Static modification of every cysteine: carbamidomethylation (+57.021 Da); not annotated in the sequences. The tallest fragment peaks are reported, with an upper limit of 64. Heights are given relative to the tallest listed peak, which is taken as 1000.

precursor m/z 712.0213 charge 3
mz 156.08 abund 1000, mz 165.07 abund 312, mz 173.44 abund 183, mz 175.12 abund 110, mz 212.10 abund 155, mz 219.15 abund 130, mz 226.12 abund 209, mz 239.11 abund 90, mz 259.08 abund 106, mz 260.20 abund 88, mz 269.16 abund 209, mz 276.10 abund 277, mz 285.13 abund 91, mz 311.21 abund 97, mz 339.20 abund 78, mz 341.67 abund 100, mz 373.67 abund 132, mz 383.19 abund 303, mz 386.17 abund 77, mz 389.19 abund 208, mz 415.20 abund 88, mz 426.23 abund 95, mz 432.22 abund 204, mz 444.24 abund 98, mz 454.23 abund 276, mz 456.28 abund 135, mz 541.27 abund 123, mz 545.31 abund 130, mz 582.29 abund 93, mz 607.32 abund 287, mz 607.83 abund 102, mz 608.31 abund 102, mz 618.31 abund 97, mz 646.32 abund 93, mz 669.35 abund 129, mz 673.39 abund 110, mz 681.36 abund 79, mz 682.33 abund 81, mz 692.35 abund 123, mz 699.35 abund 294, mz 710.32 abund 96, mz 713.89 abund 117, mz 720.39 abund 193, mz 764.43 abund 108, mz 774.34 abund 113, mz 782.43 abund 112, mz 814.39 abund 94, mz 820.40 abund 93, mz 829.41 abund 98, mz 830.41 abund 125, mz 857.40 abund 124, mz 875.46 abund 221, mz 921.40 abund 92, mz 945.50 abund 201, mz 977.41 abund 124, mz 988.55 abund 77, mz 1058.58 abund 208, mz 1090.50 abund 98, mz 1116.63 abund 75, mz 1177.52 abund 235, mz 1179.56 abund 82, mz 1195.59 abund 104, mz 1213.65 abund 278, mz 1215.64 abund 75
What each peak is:
* 156.08 = y(1)
* 212.10 = b(2)-CH4SO
* 226.12 = int(PGA)
* 259.08 = b(2)-NH3
* 269.16 = y(2)
* 276.10 = b(2)
* 339.20 = int(PGAI)
* 389.19 = b(3)
* 432.22 = y(3)
* 545.31 = y(4)
* 607.32 = y(11)++
* 673.39 = y(5)
* 710.32 = b(6)-CH4SO
* 774.34 = b(6)
* 857.40 = b(7)-CH4SO
* 875.46 = y(7)
* 921.40 = b(7)
* 988.55 = y(8)
* 1195.59 = b(11)-CH4SO
* 1213.65 = y(11)
Putative IDs:
1) M(ox)QIM(ox)THFPGAISDKIYIH - 99%
Chemical formula: C96H148N24O27S2; Matched intensity: 41%; Backbone bonds with an ion: 11 of 17; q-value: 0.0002; Precursor neutral mass: 2133.042 Da; Residues the ladder does not order: M1-Q2, M4-H6, P8-A10, S12-D13

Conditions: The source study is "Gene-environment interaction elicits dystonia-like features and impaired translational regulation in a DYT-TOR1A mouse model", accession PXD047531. The material is from Mus musculus. Tissue lysed in RIPA buffer, acetone precipitated, reduced and alkylated, separated by SDS-PAGE, each lane cut into 15 slices and digested in-gel with trypsin; nanoLC-MS/MS on Orbitrap Fusion, 30 min C18 gradient, HCD, data-dependent label-free acquisition. The sample: material: cerebral cortex; treatment: naive (no nerve injury); fraction: 5. Peptides were produced with trypsin as the protease. For these measurements the instrument was Orbitrap Fusion and fragmentation was done by HCD.